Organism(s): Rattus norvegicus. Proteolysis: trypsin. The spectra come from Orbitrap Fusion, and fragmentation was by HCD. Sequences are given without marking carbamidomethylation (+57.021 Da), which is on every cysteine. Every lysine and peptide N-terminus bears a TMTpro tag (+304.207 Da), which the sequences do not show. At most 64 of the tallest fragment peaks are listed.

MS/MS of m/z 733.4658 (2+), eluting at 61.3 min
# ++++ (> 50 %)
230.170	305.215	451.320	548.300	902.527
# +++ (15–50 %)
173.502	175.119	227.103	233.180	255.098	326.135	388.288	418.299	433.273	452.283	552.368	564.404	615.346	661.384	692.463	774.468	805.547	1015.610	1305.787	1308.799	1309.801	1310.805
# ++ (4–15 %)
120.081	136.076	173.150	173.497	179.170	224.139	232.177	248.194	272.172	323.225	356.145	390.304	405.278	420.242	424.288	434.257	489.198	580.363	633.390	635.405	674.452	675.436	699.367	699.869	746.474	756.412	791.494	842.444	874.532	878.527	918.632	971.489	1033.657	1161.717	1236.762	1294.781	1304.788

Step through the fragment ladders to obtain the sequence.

Given a precursor m/z of 733.4658 and a charge of 2+, the neutral mass equals 1464.917 Da.

y series, reading in from the C-terminus, initial value water plus a proton (19.018):
y1 451.320: +432.302 = K(+304.21)
y2 564.404: +113.084 = L/I
y3 692.463: +128.059 = Q
y4 805.547: +113.084 = L/I
y5 918.632: +113.085 = L/I
y6 1033.657: +115.025 = D
From the final y ion to the full peptide (MH+): 432.27 = Q with the terminal +304.21

We read the b series from the N-terminus, starting from a proton (1.007):
b1 433.273: +432.266 = Q with the terminal +304.21
b2 548.300: +115.027 = D
b3 661.384: +113.084 = L/I
b4 774.468: +113.084 = L/I
b5 902.527: +128.059 = Q
b6 1015.610: +113.083 = L/I
Going from the last b ion to the whole peptide (MH+ minus water): 432.30 = K(+304.21)

The peptide in the match is QDLLQLK, at 1464.916 Da by calculation. Telling L from I takes more than these masses.

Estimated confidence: 0.99
Fragment matches: 451.320 y1; 564.404 y2; 692.463 y3; 805.547 y4; 918.632 y5; 1033.657 y6; 433.273 b1; 548.300 b2; 661.384 b3; 774.468 b4; 902.527 b5; 1015.610 b6; 674.452 y3-18; 675.436 y3-17; 405.278 a1; 633.390 a3; 746.474 a4; 874.532 a5; 305.215 tag ion